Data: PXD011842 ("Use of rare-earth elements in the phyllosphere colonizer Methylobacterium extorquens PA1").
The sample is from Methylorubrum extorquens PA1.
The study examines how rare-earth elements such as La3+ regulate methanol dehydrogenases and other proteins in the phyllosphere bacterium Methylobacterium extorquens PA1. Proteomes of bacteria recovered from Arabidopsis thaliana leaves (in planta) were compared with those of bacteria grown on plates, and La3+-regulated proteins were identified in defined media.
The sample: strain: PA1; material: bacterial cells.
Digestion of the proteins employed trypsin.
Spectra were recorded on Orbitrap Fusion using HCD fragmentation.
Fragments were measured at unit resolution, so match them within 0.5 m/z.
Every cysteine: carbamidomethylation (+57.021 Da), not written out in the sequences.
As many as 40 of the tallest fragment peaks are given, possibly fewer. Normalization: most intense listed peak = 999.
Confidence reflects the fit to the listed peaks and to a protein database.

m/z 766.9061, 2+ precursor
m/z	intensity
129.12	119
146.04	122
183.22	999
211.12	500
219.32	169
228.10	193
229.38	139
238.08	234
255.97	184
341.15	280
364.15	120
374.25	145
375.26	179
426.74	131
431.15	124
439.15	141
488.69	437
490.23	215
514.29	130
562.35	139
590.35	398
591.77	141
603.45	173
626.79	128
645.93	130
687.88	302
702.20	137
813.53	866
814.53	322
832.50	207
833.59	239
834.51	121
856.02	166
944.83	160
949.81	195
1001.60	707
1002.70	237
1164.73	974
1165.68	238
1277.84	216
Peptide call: ASPIYGMPILDVEK
Assignment confidence: 99%
Calculated mass: 1531.7956 Da | Error: +1.3 ppm | Matched intensity: 52% | Taxon: Methylorubrum extorquens | Measured neutral mass: 1531.798 Da | Residues whose order the peaks leave open: A1-S2, G6-M7, P8-I9, V12-K14
Annotation: 129.12 -> y1-18; 228.10 -> a3; 238.08 -> b3-18; 255.97 -> b3; 341.15 -> a4; 375.26 -> y3; 490.23 -> y4; 514.29 -> b5-18; 603.45 -> y5; 687.88 -> y12^2; 813.53 -> y7; 814.53 -> y7+i; 1001.60 -> y9; 1002.70 -> y9+i; 1164.73 -> y10; 1165.68 -> y10+i; 1277.84 -> y11